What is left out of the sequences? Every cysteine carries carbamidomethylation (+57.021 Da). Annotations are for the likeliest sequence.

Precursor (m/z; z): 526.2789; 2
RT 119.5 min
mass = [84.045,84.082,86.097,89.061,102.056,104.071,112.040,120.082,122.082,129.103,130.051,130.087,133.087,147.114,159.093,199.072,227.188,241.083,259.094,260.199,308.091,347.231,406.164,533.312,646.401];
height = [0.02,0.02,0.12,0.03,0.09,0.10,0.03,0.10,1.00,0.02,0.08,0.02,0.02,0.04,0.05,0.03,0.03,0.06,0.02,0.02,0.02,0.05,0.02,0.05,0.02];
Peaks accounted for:
- imm(E-H2O), 84.05
- imm(K-NH3), 84.08
- imm(L/I), 86.10
- a1, 102.06
- imm(F), 120.08
- y1-H2O, 129.10
- b1, 130.05
- y1-NH3, 130.09
- y1, 147.11
- imm(W), 159.09
- b2-H2O, 241.08
- b2, 259.09
- y2, 260.20
- y3, 347.23
- b3, 406.16
- y4, 533.31
- y5, 646.40
Best match: (ac)-SEFLWSLK (firm)
PTMs: acetylation on the N-terminus
Chemical formula: C51H74N10O14
Precursor mass error: +4.4 ppm
Bonds covered: 7 of 7
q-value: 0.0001
Neutral mass: 1050.543 Da
Residues the ladder does not order: none

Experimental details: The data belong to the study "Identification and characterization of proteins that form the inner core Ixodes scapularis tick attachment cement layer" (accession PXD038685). Species in the dataset: Ixodes scapularis and Oryctolagus cuniculus. Laser-captured cement from skin cryosections extracted in urea buffer, reduced (TCEP), alkylated (iodoacetamide), trypsin-digested in solution; nanoflow reversed-phase C18 LC-MS/MS on Easy NanoLC II with Q Exactive, searched against tick and rabbit proteins. Digested with trypsin. For these measurements the instrument was Q Exactive HF.